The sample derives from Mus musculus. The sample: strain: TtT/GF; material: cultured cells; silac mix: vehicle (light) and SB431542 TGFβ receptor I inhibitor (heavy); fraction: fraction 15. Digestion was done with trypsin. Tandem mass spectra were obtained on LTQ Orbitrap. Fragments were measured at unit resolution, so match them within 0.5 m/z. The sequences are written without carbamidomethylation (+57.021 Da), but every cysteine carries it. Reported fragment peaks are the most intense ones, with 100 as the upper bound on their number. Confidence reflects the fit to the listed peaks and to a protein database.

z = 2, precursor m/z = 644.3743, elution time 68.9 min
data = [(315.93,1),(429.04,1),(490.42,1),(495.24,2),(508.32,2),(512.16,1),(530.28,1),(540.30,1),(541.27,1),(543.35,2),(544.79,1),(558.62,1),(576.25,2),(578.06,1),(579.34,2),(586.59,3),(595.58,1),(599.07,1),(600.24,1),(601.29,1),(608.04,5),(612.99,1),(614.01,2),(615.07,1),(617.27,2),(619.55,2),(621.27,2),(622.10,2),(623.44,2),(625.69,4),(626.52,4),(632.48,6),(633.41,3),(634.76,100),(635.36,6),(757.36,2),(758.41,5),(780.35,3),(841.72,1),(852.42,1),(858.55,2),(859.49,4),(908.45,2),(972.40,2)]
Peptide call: DSLLTHIQNLK[Label:13C(6)]
Reliability: 99%
Close rivals: none
Bond coverage: 7 of 10
Order not shown by the fragments: D1-S2, N9-K11
Marked peaks: 621.27 [y5] | 758.41 [y6 +H] | 859.49 [y7 +T] | 972.40 [y8 +L] | 543.35 [y9(2+) +L] | 780.35 [b7] | 908.45 [b8 +Q] | 635.36 [precursor-H2O(2+)]